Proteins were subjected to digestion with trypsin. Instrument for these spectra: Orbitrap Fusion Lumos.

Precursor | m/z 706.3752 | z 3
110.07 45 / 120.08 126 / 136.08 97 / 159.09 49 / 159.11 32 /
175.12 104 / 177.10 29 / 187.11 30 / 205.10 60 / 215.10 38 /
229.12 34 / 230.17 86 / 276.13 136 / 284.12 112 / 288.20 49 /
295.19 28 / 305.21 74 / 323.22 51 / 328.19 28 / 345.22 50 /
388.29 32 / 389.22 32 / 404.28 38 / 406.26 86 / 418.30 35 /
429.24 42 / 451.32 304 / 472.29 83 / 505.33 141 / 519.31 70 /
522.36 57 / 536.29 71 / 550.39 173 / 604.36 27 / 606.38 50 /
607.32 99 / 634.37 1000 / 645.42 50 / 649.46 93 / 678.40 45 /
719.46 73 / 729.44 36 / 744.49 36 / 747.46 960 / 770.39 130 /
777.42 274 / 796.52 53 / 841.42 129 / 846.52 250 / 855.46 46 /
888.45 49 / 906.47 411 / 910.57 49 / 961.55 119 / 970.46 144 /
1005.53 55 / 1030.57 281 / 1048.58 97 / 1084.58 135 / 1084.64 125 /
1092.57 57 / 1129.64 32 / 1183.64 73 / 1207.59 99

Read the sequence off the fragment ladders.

The neutral mass calculated from the precursor m/z 706.3752 and charge 3+ is 2116.104 Da.

y series, read from the C-terminus, beginning at water plus a proton (19.018):
y1 175.12: +156.10 = R
y2 288.20: +113.08 = L/I
y4 536.29: +248.09 = a gap that fits M(+15.99) + T (order open)
y5 607.32: +71.03 = A
y6 770.39: +163.07 = Y
y7 841.42: +71.03 = A
y8 970.46: +129.04 = E
Spacing between the final y ion and MH+: 1146.65 = a stretch of undetermined residues

In the b series, reading runs from the N-terminus and begins at a proton (1.007):
b1 406.26: +405.25 = T with the terminal +304.21
b2 505.33: +99.07 = V
b3 634.37: +129.04 = E
b4 747.46: +113.09 = L/I
b5 846.52: +99.06 = V
b6 961.55: +115.03 = D
b7 1048.58: +87.03 = S

The complement of y 970.46 lies 99.08 from b 1048.58: V

These singly charged ions give only part of the sequence: (tmtpro)-TVELVDSVEAYA<248.09>LR. Mass does not tell L from I, so L stands for either.

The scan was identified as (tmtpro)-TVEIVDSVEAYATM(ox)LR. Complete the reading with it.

The gap of 248.09 is TM(ox), calculated 248.083.
Peptide mass: 2116.105 Da (calculated).

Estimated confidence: 99%
Interpreted peaks:
- imm(Y), 136.08
- int(SV-CO), 159.11
- y1, 175.12
- int(SV), 187.11
- int(VD), 215.10
- int(VE), 229.12
- y2, 288.20
- intact tag, 305.21
- int(IVD), 328.19
- b1, 406.26
- y4-CH4SO, 472.29
- b2, 505.33
- y4, 536.29
- a3, 606.38
- y5, 607.32
- b3, 634.37
- a4, 719.46
- b4-H2O, 729.44
- b4, 747.46
- y6, 770.39
- y7-CH4SO, 777.42
- y7, 841.42
- b5, 846.52
- y8-CH4SO, 906.47
- b6, 961.55
- y8, 970.46
- y9-CH4SO, 1005.53
- b7-H2O, 1030.57
- b7, 1048.58
- y10-CH4SO, 1092.57
- b8-H2O, 1129.64
- y11-CH4SO, 1207.59